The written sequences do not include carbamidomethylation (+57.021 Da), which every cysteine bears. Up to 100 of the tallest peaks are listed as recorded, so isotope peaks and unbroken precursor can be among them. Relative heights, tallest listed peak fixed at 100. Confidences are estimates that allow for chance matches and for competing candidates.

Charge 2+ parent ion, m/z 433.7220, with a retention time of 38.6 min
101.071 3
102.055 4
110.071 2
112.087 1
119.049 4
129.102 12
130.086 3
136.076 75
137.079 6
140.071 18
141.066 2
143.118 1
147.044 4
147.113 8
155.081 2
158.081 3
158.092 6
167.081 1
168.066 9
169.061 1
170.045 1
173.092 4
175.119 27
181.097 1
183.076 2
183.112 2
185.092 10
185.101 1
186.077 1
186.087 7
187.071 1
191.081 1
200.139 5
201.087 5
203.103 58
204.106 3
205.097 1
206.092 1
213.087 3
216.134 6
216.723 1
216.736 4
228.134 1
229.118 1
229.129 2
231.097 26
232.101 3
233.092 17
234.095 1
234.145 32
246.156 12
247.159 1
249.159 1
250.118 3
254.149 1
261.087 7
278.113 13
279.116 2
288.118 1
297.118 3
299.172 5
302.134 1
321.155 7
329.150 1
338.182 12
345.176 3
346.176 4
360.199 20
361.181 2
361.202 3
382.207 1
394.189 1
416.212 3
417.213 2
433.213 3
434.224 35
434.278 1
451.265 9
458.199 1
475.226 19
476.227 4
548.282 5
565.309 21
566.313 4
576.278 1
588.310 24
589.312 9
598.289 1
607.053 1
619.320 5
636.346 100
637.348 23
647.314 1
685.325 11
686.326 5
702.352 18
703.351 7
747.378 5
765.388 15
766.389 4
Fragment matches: y1+ +R (175.119) | y2+ +Y (338.182) | y3+ +L (451.265) | y4+ +N (565.309) | y5+ +A (636.346) | y6+ +E (765.388) | b2+ +TE (231.097) | b3+ +A (302.134) | y1-NH3+ (158.092) | y2-NH3+ (321.155) | y4-NH3+ (548.282) | y5-NH3+ (619.320) | y6-H2O+ (747.378) | b2-H2O+ (213.087) | a2+ (203.103) | int EA-CO (173.092) | int EA-H2O (183.076) | int AN (186.087) | int NL-CO (200.139) | int EA (201.087) | int NL (228.134) | int ANL (299.172) | E immonium (102.055) | R-NH3 immonium (112.087) | Y immonium (136.076) | Y immonium 13C (137.079) | a2+ 13C (204.106) | b2+ 13C (232.101) | y4+ 13C (566.313) | y5+ 13C (637.348) | y6+ 13C (766.389)
Leading candidate: TEANLYR
Estimated confidence: 0.99
Modifications: none | Formula: C37H59N11O13 | Precursor error: +0.1 ppm | Bond coverage: 6 of 6 | Measured neutral mass: 865.429 Da
Probable co-eluting peptide: YNIDNAR, 2+, precursor 433.21. Ions: y2+ (246.156) | b2+ (278.113) | y3+ (360.199) | y4+ (475.226) | y5+ (588.310) | y6+ (702.352)

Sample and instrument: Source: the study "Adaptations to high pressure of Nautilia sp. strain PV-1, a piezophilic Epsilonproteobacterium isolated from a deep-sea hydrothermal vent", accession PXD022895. Sample origin: Nautilia sp. PV-1. Experimental condition: strain: PV-1; material: cells; genome: NZ_CP026530. The protease here was trypsin. Mass spectrometer used: Q Exactive HF.